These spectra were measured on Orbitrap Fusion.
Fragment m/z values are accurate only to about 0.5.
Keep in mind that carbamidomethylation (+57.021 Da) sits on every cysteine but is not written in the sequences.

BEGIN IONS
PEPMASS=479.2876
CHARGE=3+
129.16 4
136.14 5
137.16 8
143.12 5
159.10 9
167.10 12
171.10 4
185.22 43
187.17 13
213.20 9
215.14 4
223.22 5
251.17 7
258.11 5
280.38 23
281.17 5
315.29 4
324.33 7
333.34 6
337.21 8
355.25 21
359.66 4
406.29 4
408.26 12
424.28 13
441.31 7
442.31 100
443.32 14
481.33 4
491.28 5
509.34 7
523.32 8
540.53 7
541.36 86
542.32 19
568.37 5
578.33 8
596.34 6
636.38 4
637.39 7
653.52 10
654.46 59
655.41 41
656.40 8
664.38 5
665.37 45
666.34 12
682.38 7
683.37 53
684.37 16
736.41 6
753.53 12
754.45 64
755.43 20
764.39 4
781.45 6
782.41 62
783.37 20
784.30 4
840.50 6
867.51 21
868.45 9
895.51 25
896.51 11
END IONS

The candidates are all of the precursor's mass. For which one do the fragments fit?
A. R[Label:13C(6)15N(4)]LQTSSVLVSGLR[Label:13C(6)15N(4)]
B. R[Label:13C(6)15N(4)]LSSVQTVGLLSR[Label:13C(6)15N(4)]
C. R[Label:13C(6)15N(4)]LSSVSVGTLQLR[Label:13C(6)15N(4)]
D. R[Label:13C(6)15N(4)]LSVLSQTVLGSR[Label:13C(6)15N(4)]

Best fit: A

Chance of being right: 99%
Peak annotations:
* 167.10 = y1-H2O
* 185.22 = y1
* 337.21 = y3-H2O
* 355.25 = y3
* 408.26 = b3
* 424.28 = y4-H2O
* 442.31 = y4
* 443.32 = y4 M+1
* 481.33 = a4
* 491.28 = b4-H2O
* 509.34 = b4
* 523.32 = y5-H2O
* 541.36 = y5
* 542.32 = y5 M+1
* 568.37 = a5
* 578.33 = b5-H2O
* 596.34 = b5
* 637.39 = y6-NH3
* 654.46 = y6
* 665.37 = b6-H2O
* 666.34 = b6-H2O M+1
* 683.37 = b6
* 684.37 = b6 M+1
* 753.53 = y7
* 782.41 = b7
* 783.37 = b7 M+1
* 840.50 = y8
* 895.51 = b8
* 896.51 = b8 M+1